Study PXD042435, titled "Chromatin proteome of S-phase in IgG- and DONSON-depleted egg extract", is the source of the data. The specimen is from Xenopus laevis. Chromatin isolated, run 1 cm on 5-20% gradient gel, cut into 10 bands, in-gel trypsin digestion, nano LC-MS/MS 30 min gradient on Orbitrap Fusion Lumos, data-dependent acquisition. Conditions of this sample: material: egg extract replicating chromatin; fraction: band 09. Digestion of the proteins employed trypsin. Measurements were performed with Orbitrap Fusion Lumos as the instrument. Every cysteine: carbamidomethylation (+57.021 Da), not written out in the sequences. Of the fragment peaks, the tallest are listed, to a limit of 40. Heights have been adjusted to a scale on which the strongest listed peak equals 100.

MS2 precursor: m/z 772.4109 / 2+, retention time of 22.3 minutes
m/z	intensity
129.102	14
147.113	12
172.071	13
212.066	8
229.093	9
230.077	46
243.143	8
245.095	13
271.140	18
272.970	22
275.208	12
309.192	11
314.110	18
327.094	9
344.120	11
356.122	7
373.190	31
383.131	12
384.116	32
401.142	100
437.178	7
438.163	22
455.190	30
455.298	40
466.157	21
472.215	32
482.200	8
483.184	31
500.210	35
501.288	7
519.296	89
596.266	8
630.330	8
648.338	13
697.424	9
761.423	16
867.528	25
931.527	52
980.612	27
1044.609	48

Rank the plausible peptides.
DNNGVIGLLEPM[+15.9949]KK 99%

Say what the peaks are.
401.142 = b(4) | 519.296 = y(4) | 931.527 = y(8) | 1044.609 = y(9) | 230.077 = b(2) | 455.298 = y(4)-CH4SO | 500.210 = b(5) | 384.116 = b(4)-NH3 | 472.215 = a(5) | 373.190 = PM[+15.9949]K internal | 483.184 = b(5)-NH3 | 980.612 = y(9)-CH4SO | 867.528 = y(8)-CH4SO | 271.140 = NGV internal | 761.423 = y(6) | 129.102 = y(1)-H2O | 245.095 = PM[+15.9949] internal | 648.338 = y(5) | 172.071 = NG internal | 275.208 = y(2) | 383.131 = b(4)-H2O | 147.113 = y(1) | 344.120 = b(3) | 229.093 = NN internal | 327.094 = b(3)-NH3 | 697.424 = y(6)-CH4SO | 482.200 = b(5)-H2O | 596.266 = b(6)-NH3 | 212.066 = b(2)-H2O | 630.330 = y(5)-H2O | 501.288 = y(4)-H2O

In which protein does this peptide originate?
Regulator of chromosome condensation (rcc1, P25183), residues 154 to 167; it is shared, with other genes numbering 4.